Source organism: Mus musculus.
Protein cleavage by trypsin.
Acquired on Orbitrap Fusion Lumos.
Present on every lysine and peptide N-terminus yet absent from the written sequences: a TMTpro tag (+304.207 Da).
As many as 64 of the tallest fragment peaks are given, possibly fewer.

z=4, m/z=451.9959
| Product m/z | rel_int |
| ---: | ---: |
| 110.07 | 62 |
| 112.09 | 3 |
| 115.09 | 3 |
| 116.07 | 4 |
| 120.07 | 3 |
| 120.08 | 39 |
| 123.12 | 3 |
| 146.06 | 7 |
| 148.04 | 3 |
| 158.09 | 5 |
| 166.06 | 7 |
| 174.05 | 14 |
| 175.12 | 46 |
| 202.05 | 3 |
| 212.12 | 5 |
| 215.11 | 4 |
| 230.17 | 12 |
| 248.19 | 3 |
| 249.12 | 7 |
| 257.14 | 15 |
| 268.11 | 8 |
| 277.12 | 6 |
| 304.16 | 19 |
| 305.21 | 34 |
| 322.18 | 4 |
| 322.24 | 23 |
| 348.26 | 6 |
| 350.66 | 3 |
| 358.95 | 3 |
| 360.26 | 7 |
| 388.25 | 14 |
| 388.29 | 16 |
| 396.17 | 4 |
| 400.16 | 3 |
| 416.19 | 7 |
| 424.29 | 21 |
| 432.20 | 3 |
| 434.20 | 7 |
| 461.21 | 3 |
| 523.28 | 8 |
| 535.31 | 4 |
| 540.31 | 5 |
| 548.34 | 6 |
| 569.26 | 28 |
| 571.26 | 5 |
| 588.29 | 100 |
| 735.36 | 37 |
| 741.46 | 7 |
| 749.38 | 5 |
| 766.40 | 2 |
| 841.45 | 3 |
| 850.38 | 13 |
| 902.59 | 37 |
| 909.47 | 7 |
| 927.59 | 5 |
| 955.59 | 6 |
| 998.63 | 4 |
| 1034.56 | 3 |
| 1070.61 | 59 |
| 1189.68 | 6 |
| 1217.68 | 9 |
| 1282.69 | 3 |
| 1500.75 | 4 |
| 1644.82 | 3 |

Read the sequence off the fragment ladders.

With m/z 451.9959 and charge 4+, the precursor has a neutral mass of 1803.954 Da.

y ladder (C-terminus first), start = water + proton (19.018):
y1 175.12: +156.10 = R
y2 304.16: +129.04 = E
y4 588.29: +284.13 = possibly F + H (order not shown)
y5 735.36: +147.07 = F
y6 850.38: +115.02 = D
y7 1282.69: +432.31 = K(+304.21)
Final y -> MH+: 522.27 = possibly A + M(+15.99), or M + S, after taking off the terminal +304.21 (order not shown)

Reading from the N-terminal end, the b series starts at a proton (1.007):
b 523.28: +522.27 = possibly A + M(+15.99), or M + S, after taking off the terminal +304.21 (order not shown)
b 955.59: +432.31 = K(+304.21)
b 1070.61: +115.02 = D
b 1217.68: +147.07 = F

That gives (522.27 Da)KDF(284.13 Da)ER; these steps do not settle the rest.

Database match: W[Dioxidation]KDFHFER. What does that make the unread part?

522.27 = [TMTpro]-W[Dioxidation] (calculated 522.276)
284.13 = HF (calculated 284.127)
Calculated mass 1803.955 Da; observed 1803.954 Da.

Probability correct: 90%
Peak identities:
mz,ion
175.12,y1+
304.16,y2+
588.29,y4+
735.36,y5+
850.38,y6+
1282.69,y7+
523.28,b1+
955.59,b2+
1070.61,b3+
1217.68,b4+
158.09,y1-NH3+
434.20,y3-NH3+
571.26,y4-NH3+
927.59,a2+
1189.68,a4+
249.12,internal FE-CO
277.12,internal FE
400.16,internal DFH
432.20,internal FHF
548.34,internal KD
110.07,imm. H
112.09,imm. R-NH3
120.08,imm. F
305.21,whole tag